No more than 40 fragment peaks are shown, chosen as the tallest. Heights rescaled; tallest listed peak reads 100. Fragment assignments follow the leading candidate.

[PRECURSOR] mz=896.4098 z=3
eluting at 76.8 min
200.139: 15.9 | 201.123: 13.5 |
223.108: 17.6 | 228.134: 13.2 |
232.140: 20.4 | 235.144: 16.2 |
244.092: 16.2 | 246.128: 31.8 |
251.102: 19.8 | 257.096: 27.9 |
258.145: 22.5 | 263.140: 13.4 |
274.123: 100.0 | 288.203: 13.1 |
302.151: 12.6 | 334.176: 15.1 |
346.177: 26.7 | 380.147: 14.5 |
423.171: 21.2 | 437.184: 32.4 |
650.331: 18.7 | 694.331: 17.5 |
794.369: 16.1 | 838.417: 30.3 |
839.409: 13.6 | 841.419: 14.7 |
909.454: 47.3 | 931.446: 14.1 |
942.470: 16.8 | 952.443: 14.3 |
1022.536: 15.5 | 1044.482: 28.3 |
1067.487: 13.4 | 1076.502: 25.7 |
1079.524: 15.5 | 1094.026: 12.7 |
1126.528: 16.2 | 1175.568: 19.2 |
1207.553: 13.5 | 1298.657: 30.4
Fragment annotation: 650.331 (y6) | 838.417 (y8) | 909.454 (y9) | 1022.536 (y10) | 1076.502 (y19++) | 1207.553 (y21++) | 274.123 (b2) | 437.184 (b3) | 258.145 (y2-H2O) | 1067.487 (y19-H2O++) | 246.128 (a2) | 201.123 (internal SL) | 223.108 (internal LD[+21.9819]-CO) | 235.144 (internal YV-CO) | 251.102 (internal LD[+21.9819]) | 263.140 (internal YV) | 334.176 (internal YVA) | 423.171 (internal C[+57.0215]YV)
Putative peptide: LC[+57.0215]YVALDFEQEM[+15.9949]QIASTSSSLEK with a sodium ion in place of a proton (+21.982 Da) (unlocalised)
Probability: 40%
Precursor neutral mass: 2686.208 Da

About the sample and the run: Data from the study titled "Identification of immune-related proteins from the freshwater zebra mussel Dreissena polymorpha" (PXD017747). Organism(s): Dreissena polymorpha. Digestion was done with trypsin. The spectra were recorded on Q Exactive HF.